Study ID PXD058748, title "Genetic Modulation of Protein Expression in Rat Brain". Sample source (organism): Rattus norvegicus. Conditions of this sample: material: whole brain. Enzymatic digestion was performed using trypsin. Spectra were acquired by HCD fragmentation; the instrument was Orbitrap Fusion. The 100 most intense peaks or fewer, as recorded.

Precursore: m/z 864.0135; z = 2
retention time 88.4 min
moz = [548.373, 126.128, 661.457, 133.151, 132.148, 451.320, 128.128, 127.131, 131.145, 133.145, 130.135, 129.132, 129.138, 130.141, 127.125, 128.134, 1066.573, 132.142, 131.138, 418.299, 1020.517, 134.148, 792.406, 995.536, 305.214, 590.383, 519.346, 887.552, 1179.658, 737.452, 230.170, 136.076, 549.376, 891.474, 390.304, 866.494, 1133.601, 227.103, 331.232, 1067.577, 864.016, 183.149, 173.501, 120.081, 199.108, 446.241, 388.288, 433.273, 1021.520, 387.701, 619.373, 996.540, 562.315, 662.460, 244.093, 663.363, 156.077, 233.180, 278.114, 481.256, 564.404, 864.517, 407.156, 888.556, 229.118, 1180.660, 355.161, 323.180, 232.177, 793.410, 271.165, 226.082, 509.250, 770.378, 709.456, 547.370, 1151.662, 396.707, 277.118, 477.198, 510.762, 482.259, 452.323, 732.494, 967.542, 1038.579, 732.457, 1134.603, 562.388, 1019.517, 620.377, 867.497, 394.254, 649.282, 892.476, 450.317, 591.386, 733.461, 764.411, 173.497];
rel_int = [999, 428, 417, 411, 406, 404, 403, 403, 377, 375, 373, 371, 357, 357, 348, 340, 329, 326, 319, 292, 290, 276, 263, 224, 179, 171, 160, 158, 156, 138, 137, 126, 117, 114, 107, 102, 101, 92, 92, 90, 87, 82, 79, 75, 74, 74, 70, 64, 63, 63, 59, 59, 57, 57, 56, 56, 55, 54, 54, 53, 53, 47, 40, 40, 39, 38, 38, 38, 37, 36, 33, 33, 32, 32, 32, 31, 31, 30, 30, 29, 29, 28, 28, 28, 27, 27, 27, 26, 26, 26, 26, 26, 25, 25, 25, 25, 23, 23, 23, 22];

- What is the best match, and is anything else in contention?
  - (tmtpro)-LTAFEEAIPK(tmtpro) 99%

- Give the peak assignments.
  120.08 -> immonium F, 126.13 -> tag reporter, 127.13 -> tag reporter, 127.13 -> tag reporter, 128.13 -> tag reporter, 128.13 -> tag reporter, 129.13 -> tag reporter, 129.14 -> tag reporter, 130.14 -> tag reporter, 130.14 -> tag reporter, 131.14 -> tag reporter, 131.15 -> tag reporter, 132.14 -> tag reporter, 132.15 -> tag reporter, 133.15 -> tag reporter, 133.15 -> tag reporter, 134.15 -> tag reporter, 277.12 -> internal FE, 305.21 -> intact tag, 390.30 -> a1, 418.30 -> b1, 451.32 -> y1, 452.32 -> y1 iso1, 477.20 -> internal AFEE, 519.35 -> b2, 548.37 -> y2, 549.38 -> y2 iso1, 562.39 -> a3, 590.38 -> b3, 591.39 -> b3 iso1, 661.46 -> y3, 662.46 -> y3 iso1, 709.46 -> a4, 732.49 -> y4, 737.45 -> b4, 864.02 -> precursor(2+), 864.52 -> precursor(2+) iso1, 866.49 -> b5, 867.50 -> b5 iso1, 967.54 -> a6, 995.54 -> b6, 996.54 -> b6 iso1, 1038.58 -> a7, 1066.57 -> b7, 1067.58 -> b7 iso1, 1151.66 -> a8, 1179.66 -> b8, 1180.66 -> b8 iso1